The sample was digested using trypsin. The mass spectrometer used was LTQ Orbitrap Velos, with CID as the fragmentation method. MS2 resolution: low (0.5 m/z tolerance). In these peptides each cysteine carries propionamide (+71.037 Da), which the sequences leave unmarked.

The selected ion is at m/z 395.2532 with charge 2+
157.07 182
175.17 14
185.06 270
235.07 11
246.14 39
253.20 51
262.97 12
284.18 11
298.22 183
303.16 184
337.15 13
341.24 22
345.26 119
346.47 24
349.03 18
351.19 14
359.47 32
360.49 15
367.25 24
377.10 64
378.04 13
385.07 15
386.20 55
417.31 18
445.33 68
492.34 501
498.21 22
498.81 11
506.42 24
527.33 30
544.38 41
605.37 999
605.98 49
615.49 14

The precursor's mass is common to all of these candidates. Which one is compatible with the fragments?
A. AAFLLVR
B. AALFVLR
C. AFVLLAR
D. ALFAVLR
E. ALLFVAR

E; ALLFVAR. How many b and y ions does each candidate match? 3 for A, 3 for B, 5 for C, 6 for D and 12 for E.

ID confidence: 99%
Assignments:
m/z 175.17: y1
m/z 246.14: y2
m/z 345.26: y3
m/z 492.34: y4
m/z 605.37: y5
m/z 303.16: y5^2+
m/z 185.06: b2
m/z 298.22: b3
m/z 445.33: b4
m/z 544.38: b5
m/z 527.33: b5-NH3
m/z 157.07: a2 or y1-H2O
m/z 386.20: prec-H2O^2+